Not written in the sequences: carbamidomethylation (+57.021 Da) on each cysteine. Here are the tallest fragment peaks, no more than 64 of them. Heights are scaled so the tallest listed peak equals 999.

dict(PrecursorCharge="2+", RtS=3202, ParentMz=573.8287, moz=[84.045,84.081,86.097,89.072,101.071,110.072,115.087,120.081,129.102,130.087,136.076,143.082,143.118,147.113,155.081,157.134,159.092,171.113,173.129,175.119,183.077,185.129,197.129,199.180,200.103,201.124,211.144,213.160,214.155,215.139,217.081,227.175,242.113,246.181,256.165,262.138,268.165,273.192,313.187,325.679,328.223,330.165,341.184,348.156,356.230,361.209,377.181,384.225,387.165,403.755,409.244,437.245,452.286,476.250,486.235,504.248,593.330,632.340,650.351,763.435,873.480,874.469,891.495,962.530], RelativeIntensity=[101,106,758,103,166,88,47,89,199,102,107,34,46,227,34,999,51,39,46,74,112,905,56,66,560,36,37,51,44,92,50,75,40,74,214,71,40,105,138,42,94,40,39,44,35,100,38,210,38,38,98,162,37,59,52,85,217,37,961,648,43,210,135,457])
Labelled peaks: y(1) (147.113) | y(2) (246.181) | y(3) (409.244) | y(5) (593.330) | y(6) (650.351) | y(6)++ (325.679) | y(7) (763.435) | y(8) (891.495) | y(9) (962.530) | b(2) (185.129) | b(3) (256.165) | b(4) (384.225) | y(1)-H2O (129.102) | y(1)-NH3 (130.087) | y(6)-H2O (632.340) | y(8)-H2O (873.480) | y(8)-NH3 (874.469) | y(8)-H2O++ (437.245) | a(2) (157.134) | a(4) (356.230) | IG-CO internal (143.118) | GP internal (155.081) | IG internal (171.113) | AQ internal (200.103) | GPS internal (242.113) | IGP internal (268.165) | LAQ internal (313.187) | PSY internal (348.156) | Imm-Q-NH3 (84.045) | Imm-K-NH3 (84.081) | Imm-L/I (86.097) | Imm-Q (101.071) | Imm-Y (136.076)
Peptide call: ALAQIGPSYVK
Posterior probability: 99%
Other contenders: none
Calculated mass: 1145.6445 Da; Matched intensity: 81%; Backbone bonds with an ion: 8 of 10; Neutral mass: 1145.643 Da; Order taken from the database: A1-L2, P7-S8

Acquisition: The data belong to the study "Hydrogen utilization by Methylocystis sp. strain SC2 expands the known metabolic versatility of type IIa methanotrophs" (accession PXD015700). Biological source: Methylocystis hydrogenophila. Sample details: strain: SC2; material: cells. Digestion was done with trypsin. Acquired on Q Exactive.